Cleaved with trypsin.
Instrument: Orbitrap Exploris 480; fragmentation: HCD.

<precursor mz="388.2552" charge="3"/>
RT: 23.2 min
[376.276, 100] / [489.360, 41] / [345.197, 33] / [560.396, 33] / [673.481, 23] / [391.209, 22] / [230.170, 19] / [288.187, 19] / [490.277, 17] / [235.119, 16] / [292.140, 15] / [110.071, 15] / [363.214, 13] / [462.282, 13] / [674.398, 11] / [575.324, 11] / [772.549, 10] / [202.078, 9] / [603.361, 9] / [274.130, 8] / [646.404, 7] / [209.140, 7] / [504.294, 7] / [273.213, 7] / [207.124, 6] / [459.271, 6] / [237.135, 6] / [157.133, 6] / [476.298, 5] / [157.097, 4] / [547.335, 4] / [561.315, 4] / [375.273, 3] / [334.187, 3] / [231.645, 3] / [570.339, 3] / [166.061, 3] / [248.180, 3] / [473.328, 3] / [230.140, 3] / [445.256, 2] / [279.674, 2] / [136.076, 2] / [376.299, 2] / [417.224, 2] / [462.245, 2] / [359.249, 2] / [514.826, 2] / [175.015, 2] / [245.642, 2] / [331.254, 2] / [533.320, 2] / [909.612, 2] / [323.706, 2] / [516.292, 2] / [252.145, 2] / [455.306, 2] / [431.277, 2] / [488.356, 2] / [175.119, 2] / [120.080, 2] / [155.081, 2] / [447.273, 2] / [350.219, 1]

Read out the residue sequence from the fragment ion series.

With a charge of 3+, the precursor at m/z 388.2552 amounts to 1161.744 Da as a neutral molecule.

In the y series, reading runs from the C-terminus and begins at water plus a proton (19.018):
y1 376.276: +357.258 = K(+229.16)
y2 489.360: +113.084 = L/I
y3 560.396: +71.036 = A
y4 673.481: +113.085 = L/I
y5 772.549: +99.068 = V
y6 909.612: +137.063 = H
Mass difference, last y ion to MH+: 253.14 = a mass that would fit P + R

b series read N-terminus first; origin at a proton (1.007):
b(n) 157.097: +156.090 = a mass that would fit R, or G + V
b(n) 391.209: +234.112 = a mass that would fit A + Y, or F + S, or H + P
b(n) 490.277: +99.068 = V
b(n) 603.361: +113.084 = L/I
b(n) 674.398: +71.037 = A
Last b ion to whole peptide (MH+, less water): 470.34 = a mass that would fit K(+229.16) + L/I

Given the precursor mass, the b ion at 157.097 and the y ion at 909.612 break bonds that are 97.05 apart: P

Together the steps give <156.090>PHVLALK(+229.16), with each open stretch written as its mass. L is written for L/I.

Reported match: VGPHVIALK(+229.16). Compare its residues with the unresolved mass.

VG weighs 156.090, for the gap of 156.090.
Peptide mass: 1161.744 Da (calculated).

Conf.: 99%
Assignments: immonium H 110.071, int(GP) 155.081, b2 157.097, int(PH-CO) 207.124, int(HV-CO) 209.140, tag ion 230.170, int(PH) 235.119, int(HV) 237.135, b5++ 245.642, int(GPH) 292.140, int(PHV) 334.187, int(HVI) 350.219, y1-NH3 359.249, a4 363.214, y1 376.276, b4 391.209, int(PHVI) 447.273, y6++ 455.306, a5 462.282, y2 489.360, b5 490.277, y3 560.396, b6 603.361, a7 646.404, y4 673.481, b7 674.398, y5 772.549, y6 909.612